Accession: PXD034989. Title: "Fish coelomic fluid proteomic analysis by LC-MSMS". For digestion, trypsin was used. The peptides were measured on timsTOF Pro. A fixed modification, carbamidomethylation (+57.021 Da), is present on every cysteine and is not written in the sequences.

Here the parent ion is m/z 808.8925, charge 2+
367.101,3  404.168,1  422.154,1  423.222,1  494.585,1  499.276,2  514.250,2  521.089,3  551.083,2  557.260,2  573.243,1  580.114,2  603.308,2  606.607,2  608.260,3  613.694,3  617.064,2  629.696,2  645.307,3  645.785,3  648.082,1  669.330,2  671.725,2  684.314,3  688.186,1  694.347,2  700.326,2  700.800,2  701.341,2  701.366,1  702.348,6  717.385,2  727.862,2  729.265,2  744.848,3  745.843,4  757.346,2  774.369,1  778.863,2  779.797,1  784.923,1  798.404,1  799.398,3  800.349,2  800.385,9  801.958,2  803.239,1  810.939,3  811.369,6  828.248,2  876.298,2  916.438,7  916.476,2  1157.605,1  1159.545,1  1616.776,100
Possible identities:
  KTVENEPYVHNMR, probability 90%
Modifications: none | Formula: C69H109N21O22S | Precursor error: -4.5 ppm | Intensity explained: 56% | Bonds covered: 5 of 12 | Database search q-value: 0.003 | Order not fixed by the main ion series: T2-E4, N5-E6, Y8-V9, H10-R13
Matched peaks: 514.250 -> y8-18^2+ | 557.260 -> y4 | 684.314 -> b6-17 | 701.341 -> b6 | 744.848 -> y12^2+ | 798.404 -> b7 | 800.385 -> parent-17^2+ | 916.438 -> y7 | 1159.545 -> y9 | 1616.776 -> parent